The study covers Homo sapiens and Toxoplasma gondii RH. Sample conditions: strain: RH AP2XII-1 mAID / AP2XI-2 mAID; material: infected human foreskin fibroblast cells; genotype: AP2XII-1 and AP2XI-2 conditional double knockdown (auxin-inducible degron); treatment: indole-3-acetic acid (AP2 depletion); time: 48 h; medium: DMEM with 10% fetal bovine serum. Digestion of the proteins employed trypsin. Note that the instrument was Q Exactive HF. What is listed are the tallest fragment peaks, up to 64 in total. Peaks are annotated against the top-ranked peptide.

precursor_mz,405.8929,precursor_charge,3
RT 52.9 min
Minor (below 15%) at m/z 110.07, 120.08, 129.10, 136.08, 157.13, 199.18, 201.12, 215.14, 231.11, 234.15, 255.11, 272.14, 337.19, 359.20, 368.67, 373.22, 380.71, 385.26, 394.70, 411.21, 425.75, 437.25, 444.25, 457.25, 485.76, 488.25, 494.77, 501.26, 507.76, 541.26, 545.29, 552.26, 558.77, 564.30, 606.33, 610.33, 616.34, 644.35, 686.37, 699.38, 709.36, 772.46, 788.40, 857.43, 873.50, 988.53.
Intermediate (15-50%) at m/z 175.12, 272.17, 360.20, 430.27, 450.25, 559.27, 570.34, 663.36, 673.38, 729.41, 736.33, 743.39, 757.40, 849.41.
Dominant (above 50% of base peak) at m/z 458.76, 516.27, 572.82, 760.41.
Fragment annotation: 175.12 [y1 +R] | 360.20 [y3 +AN] | 606.33 [y5 +FV] | 663.36 [y6 +G] | 760.41 [y7 +P] | 380.71 [y7++] | 458.76 [y8++ +R] | 516.27 [y9++ +D] | 572.82 [y10++ +L] | 610.33 [b6] | 757.40 [b7 +F] | 272.14 [y2-NH3] | 743.39 [y7-NH3] | 450.25 [y8-NH3++] | 507.76 [y9-NH3++] | 564.30 [y10-NH3++] | 157.13 [a2] | 729.41 [a7] | 120.08 [immonium F]
Sequence: ALDRPGFVANR
Certainty: confident
Chemical formula: C53H86N18O15 | Theoretical neutral mass: 1214.6520 Da | Precursor error: +4.0 ppm | Observed mass: 1214.657 Da
Likely co-fragmented peptide: LIDTVKDPVSK (3+), giving 234.15 [y2] | 430.27 [y4] | 545.29 [y5] | 772.46 [y7] | 873.50 [y8]